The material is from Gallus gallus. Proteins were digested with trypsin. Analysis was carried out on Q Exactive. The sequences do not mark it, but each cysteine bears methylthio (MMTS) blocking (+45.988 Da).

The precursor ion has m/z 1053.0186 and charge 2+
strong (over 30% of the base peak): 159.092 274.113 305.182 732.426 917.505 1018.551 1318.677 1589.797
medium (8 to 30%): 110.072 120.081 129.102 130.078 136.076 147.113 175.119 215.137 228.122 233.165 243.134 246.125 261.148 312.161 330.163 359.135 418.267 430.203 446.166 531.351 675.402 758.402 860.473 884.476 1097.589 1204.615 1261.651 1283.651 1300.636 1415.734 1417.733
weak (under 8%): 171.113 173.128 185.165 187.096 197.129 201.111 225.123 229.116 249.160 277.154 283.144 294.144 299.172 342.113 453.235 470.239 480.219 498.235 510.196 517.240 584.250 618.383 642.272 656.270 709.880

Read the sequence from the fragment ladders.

For the precursor at m/z 1053.0186 in charge state 2+, the neutral mass is 2104.023 Da.

Stepping through the y ions from the C-terminus, beginning from water plus a proton (19.018):
y1 147.113: +128.095 = K
y3 305.182: +158.069 = perhaps A + S, or G + T (order unknown)
y4 418.267: +113.085 = L/I
y5 531.351: +113.084 = L/I
y6 618.383: +87.032 = S
y7 675.402: +57.019 = G
y8 732.426: +57.024 = G
y9 860.473: +128.047 = Q
y10 917.505: +57.032 = G
y11 1018.551: +101.046 = T
y12 1204.615: +186.064 = W
y13 1261.651: +57.036 = G
y14 1318.677: +57.026 = G
y15 1417.733: +99.056 = V
y17 1589.797: +172.064 = perhaps D + G (order unknown)
From the final y ion to the whole peptide (MH+): 515.23 = a gap, not read here

The b-ion series, read from the N-terminus, with a start of 1.007 (one proton):
b2 243.134: +242.127 = perhaps E + L/I, or K + N (order unknown)
b3 330.163: +87.029 = S

Given the precursor mass, the b ion at 330.163 and the y ion at 1589.797 break bonds that are 186.08 apart: W

So far the sequence reads <242.127>SW<172.064>VGGWTGQGGSLL<158.069>K, with masses in place of the unread parts. L = Leu or Ile.

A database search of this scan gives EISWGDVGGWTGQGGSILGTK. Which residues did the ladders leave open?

242.127: EI, 242.127 by calculation
172.064: GD, 172.048 by calculation
158.069: GT, 158.069 by calculation
The peptide's calculated mass is 2104.023 Da.

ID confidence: firm
Ion assignments: 129.102 [y1-H2O], 147.113 [y1], 159.092 [W immonium], 171.113 [int. LG], 215.137 [a2], 225.123 [b2-H2O], 243.134 [b2], 305.182 [y3], 330.163 [b3], 359.135 [int. WGD], 418.267 [y4], 446.166 [int. SWGD], 498.235 [b4-H2O], 531.351 [y5], 618.383 [y6], 675.402 [y7], 732.426 [y8], 860.473 [y9], 917.505 [y10], 1018.551 [y11], 1204.615 [y12], 1261.651 [y13], 1318.677 [y14], 1417.733 [y15], 1589.797 [y17]